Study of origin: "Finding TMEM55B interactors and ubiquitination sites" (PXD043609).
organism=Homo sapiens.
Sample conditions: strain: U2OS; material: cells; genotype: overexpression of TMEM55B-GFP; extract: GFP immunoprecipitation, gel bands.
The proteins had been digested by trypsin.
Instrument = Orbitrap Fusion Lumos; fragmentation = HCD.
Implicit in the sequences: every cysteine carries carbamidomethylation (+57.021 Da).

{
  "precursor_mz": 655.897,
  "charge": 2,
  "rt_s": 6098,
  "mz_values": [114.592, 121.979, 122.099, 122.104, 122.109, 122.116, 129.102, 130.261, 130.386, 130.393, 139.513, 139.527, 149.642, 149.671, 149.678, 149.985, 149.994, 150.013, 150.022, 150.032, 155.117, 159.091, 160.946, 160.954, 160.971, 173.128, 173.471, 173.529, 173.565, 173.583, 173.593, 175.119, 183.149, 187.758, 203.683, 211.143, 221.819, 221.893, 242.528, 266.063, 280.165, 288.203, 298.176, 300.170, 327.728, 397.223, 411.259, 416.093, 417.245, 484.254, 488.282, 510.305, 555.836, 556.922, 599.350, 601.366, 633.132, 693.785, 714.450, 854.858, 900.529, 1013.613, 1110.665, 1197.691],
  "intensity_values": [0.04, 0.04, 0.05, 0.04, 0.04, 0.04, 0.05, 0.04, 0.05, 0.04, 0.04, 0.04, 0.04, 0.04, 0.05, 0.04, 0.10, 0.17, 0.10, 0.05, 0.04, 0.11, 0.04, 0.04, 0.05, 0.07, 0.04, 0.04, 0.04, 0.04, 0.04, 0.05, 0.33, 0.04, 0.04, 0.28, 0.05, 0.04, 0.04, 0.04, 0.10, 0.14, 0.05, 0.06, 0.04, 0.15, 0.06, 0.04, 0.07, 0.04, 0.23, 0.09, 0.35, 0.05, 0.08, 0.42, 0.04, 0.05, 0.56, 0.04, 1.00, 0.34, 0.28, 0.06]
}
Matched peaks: 175.119 (y1 +R), 288.203 (y2 +L), 417.245 (y3 +E), 488.282 (y4 +A), 601.366 (y5 +L), 714.450 (y6 +L), 900.529 (y7 +W), 1013.613 (y8 +L), 1110.665 (y9 +P), 555.836 (y9++), 1197.691 (y10 +S), 599.350 (y10++), 298.176 (b3 +LSP), 411.259 (b4 +L), 280.165 (b3-H2O), 173.128 (a2), 183.149 (int. PL-CO), 211.143 (int. PL), 300.170 (int. LW), 397.223 (int. PLW), 484.254 (int. SPLW), 510.305 (int. PLWL), 159.091 (W immonium)
Candidates, best first:
1. LSPLWLLAELR (secure)
PTMs: none | Formula: C63H103N15O15 | Calculated monoisotopic mass: 1309.7758 Da | Backbone bonds with an ion: 10 of 10 | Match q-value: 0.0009 | Source protein: Serine/threonine-protein kinase 11-interacting protein (STK11IP, Q8N1F8) | Protein positions: 272-282 | Organism: Homo sapiens | Neutral mass: 1309.779 Da